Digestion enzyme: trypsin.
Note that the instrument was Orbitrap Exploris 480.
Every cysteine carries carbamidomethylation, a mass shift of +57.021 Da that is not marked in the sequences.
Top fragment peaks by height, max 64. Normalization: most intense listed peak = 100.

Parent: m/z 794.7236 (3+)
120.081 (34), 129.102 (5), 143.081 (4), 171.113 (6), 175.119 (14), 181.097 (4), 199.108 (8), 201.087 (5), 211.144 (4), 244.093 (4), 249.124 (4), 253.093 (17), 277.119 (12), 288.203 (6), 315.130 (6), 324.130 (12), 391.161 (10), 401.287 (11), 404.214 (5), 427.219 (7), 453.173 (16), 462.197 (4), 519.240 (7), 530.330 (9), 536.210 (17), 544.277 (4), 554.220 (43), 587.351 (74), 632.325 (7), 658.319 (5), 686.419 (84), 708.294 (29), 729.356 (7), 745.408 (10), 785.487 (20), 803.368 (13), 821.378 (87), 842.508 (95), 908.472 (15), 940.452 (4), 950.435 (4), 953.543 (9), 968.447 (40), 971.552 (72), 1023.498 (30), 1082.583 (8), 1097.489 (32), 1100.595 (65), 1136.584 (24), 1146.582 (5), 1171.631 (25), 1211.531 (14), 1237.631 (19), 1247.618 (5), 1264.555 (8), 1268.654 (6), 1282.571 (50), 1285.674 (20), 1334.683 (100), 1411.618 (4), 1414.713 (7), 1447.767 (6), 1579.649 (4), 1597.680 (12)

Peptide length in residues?
Peptide length = 22 residues.

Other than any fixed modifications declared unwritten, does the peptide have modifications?
No, none.

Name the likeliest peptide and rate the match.
#1 DHAETPGIFENAEEGVVGEIIR: very high

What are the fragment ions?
{"immonium F": 120.081, "int(GI)": 171.113, "y1": 175.119, "int(TP-H2O)": 181.097, "int(TP)": 199.108, "int(AE)": 201.087, "int(EN)": 244.093, "int(FE-CO)": 249.124, "b2": 253.093, "int(FE)": 277.119, "y2": 288.203, "int(ENA)": 315.130, "b3": 324.130, "int(FEN)": 391.161, "y3": 401.287, "b4": 453.173, "int(FENA)": 462.197, "y4": 530.330, "b5-H2O": 536.210, "int(PGIFE)": 544.277, "b5": 554.220, "y5": 587.351, "int(PGIFEN)": 658.319, "y6": 686.419, "b7": 708.294, "y7": 785.487, "b8-H2O": 803.368, "b8": 821.378, "y8": 842.508, "a9": 940.452, "b9-H2O": 950.435, "y9-H2O": 953.543, "b9": 968.447, "y9": 971.552, "y10-H2O": 1082.583, "b10": 1097.489, "y10": 1100.595, "y11": 1171.631, "b11": 1211.531, "b12-H2O": 1264.555, "y12-NH3": 1268.654, "b12": 1282.571, "y12": 1285.674, "b13": 1411.618, "y13": 1414.713, "b15": 1597.680}
Further peaks fit a co-eluting peptide: AALPTIDYLIDEGAK (2+, m/z 795.42): b2 143.081, y4 404.214, y5 519.240, y6 632.325, y7 745.408, y8 908.472, y9 1023.498, y10 1136.584, y11 1237.631, y12 1334.683, y13 1447.767